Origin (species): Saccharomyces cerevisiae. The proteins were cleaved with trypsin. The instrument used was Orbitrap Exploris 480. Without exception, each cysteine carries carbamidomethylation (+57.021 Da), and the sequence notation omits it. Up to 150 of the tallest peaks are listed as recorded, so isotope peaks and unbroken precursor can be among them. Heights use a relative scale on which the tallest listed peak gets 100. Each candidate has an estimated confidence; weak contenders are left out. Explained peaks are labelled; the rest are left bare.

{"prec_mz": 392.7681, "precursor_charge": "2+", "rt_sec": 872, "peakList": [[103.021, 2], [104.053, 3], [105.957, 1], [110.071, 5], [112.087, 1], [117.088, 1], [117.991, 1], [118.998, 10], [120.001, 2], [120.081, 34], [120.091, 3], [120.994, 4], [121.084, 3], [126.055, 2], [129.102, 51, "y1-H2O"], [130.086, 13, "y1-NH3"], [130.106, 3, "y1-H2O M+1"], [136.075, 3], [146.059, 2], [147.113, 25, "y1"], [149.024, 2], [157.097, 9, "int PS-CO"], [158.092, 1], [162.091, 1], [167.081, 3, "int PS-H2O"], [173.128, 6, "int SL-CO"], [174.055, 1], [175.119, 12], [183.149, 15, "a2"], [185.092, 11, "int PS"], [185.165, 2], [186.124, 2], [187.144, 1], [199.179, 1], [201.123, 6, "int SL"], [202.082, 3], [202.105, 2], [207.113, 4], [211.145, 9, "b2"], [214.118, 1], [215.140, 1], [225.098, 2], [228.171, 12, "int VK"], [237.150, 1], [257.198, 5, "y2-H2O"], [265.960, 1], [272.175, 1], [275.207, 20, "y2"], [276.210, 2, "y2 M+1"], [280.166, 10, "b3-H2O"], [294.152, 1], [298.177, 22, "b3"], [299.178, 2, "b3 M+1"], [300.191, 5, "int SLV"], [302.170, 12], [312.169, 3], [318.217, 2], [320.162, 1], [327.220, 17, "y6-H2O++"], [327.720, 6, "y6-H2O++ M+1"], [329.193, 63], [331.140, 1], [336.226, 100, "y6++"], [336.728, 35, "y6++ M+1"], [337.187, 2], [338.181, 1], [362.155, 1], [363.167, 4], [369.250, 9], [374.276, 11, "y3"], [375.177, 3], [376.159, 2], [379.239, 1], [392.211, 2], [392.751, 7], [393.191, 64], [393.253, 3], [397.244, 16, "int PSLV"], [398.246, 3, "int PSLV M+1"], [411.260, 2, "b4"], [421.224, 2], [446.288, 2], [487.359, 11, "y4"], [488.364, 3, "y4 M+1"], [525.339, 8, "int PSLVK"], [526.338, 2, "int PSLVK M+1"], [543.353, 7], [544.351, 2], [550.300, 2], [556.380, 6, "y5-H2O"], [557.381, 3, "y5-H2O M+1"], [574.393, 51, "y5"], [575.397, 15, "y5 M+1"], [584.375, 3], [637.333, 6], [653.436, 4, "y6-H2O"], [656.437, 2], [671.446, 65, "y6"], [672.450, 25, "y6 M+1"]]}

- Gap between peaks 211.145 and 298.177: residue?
  It works out to 87.032, which fits serine (S) (residue mass 87.032).

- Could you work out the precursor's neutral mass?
  With 1.00728 as the proton mass, (m/z − 1.00728) × 2 = 783.522 Da.

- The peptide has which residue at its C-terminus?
  Lysine, K.

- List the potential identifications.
  LPSLVKK
How sure: confident, 99%
Alternatives: none close

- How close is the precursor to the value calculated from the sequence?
  The calculated value is m/z 392.7682, and the resulting error is -0.2 ppm.

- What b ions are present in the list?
  b2, b3 and b4.

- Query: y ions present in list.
  y1, y2, y3, y4, y5 and y6.

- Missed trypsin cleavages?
  1, C-terminal to K6.